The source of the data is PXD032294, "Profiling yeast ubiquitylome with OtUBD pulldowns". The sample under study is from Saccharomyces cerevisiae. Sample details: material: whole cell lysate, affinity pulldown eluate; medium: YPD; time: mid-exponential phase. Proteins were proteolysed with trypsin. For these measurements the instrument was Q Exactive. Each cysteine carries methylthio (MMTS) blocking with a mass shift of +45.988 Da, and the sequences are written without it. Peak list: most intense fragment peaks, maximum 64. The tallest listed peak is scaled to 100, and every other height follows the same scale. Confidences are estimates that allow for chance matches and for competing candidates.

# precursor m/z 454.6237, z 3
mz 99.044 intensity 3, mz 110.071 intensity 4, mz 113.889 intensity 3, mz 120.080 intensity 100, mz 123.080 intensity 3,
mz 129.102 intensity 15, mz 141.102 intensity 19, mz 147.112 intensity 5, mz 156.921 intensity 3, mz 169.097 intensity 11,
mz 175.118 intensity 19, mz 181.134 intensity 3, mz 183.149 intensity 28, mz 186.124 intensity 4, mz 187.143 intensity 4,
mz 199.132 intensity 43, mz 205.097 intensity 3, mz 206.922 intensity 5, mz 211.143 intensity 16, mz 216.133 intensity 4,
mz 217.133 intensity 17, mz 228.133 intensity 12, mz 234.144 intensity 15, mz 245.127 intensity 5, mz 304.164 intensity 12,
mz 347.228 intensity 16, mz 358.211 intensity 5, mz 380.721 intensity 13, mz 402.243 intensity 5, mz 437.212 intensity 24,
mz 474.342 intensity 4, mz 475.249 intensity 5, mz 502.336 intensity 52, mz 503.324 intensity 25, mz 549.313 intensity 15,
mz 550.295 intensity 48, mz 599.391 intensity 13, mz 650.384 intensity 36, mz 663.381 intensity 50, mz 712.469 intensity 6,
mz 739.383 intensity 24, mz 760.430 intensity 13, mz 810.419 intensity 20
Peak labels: 147.11 is y1+ +K; 234.14 is y2+ +S; 347.23 is y3+ +L; 650.38 is y6+ +FGV; 502.34 is b4+; 599.39 is b5+ +P; 712.47 is b6+ +I; 129.10 is y1-H2O+; 216.13 is y2-H2O+; 474.34 is a4+; 304.16 is internal-FGV; 358.21 is internal-LFP; 120.08 is immonium F
Assignment: KLLFPIFGVLSK
Reliability: confident
Modified residues: none | Molecular formula: C69H112N14O14 | Theoretical neutral mass: 1360.8482 Da | Error: +0.8 ppm | Intensity explained: 39% | Bonds covered: 6 of 11 | Protein: ADP-ribosylation factor guanine nucleotide-exchange factor SEC7 (SEC7, P11075) | Protein positions: 1584-1595 | Species: Saccharomyces cerevisiae | Residues the ladder does not order: K1-F4, F7-V9